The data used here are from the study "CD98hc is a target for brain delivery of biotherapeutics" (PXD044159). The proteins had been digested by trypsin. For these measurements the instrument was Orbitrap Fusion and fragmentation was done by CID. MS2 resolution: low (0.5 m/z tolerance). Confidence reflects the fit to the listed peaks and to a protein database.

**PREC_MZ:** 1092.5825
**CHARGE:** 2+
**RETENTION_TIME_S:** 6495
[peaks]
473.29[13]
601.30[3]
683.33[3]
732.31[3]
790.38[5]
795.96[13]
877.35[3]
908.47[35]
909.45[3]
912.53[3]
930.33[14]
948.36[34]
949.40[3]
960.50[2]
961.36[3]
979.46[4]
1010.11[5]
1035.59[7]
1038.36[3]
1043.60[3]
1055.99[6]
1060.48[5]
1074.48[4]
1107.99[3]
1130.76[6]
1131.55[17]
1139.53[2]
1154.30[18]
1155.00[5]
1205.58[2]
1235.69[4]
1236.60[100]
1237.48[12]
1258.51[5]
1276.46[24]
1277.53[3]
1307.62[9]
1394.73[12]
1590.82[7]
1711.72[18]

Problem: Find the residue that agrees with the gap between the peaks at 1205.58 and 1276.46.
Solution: gap=70.88; residue=alanine (A); residue mass=71.04

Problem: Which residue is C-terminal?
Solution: It is lysine (K).

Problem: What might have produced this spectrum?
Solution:
- TYITDPVSAPC[+57.0215]APPLQPK[+229.1629] - 99%

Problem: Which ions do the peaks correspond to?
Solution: [(473.29, "y2"), (601.30, "y3"), (790.38, "b7"), (795.96, "y13^2"), (877.35, "b8"), (908.47, "y6"), (909.45, "y6+i"), (930.33, "b9-H2O"), (948.36, "b9"), (949.40, "b9+i"), (960.50, "y16^2"), (979.46, "y7"), (1139.53, "y8"), (1205.58, "b11"), (1236.60, "y9"), (1237.48, "y9+i"), (1258.51, "b12-H2O"), (1276.46, "b12"), (1277.53, "b12+i"), (1307.62, "y10"), (1394.73, "y11"), (1590.82, "y13"), (1711.72, "b16")]

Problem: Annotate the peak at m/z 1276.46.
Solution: Assignment for m/z 1276.46: b12, i.e. the first 12 residues (TYITDPVSAPCA), charge 1+.

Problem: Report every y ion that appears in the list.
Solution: y2, y3, y6, y7, y8, y9, y10, y11, y13 and y16.

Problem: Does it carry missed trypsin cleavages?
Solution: No missed cleavages.

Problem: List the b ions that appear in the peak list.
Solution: b7, b8, b9, b11, b12 and b16.